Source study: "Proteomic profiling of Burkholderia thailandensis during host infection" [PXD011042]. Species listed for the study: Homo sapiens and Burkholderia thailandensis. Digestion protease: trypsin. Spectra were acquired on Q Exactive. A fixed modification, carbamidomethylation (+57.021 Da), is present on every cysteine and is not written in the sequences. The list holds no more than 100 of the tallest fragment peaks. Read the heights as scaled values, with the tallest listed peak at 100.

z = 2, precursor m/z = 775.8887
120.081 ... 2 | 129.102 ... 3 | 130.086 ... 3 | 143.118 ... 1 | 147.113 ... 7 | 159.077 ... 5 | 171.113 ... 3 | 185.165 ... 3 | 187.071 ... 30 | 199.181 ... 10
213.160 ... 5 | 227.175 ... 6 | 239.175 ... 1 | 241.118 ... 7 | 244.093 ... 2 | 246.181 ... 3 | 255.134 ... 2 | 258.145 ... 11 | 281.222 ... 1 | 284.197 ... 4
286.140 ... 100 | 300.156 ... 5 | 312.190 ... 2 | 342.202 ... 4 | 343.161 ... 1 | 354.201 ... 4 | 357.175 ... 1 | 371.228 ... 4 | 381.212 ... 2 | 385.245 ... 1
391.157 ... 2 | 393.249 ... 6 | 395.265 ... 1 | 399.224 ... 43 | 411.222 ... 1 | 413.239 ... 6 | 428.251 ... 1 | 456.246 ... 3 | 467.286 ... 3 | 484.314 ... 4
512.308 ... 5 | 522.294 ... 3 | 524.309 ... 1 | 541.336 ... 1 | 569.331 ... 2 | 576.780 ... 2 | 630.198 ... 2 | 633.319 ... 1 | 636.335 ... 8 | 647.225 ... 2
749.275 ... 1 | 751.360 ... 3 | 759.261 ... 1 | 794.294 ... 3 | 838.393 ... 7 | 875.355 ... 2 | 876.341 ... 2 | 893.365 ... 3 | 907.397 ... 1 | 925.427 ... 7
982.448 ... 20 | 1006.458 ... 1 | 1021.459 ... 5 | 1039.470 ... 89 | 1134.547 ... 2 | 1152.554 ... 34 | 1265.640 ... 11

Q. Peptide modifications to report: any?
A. Nope.

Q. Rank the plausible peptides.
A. DAVLLGGSSDNEFVK (99%)

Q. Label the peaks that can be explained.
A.
mz,ion
286.14,b3
1039.47,y10
399.22,b4
1152.55,y11
187.07,b2
982.45,y9
1265.64,y12
258.15,a3
199.18,int(LL-CO)
636.34,y5
147.11,y1
925.43,y8
838.39,y7
227.18,int(LL)
393.25,y3
159.08,a2
213.16,int(VL)
512.31,b5
1021.46,y10-H2O
371.23,a4
484.31,a5
284.20,int(AVL)
185.17,int(VL-CO)
130.09,y1-NH3
246.18,y2
522.29,y4
171.11,int(AV)
751.36,y6
129.10,y1-H2O
576.78,y11^2
244.09,int(NE)
381.21,b4-H2O
120.08,imm F
1134.55,y11-H2O
569.33,b6
541.34,a6
633.32,y12^2
143.12,int(AV-CO)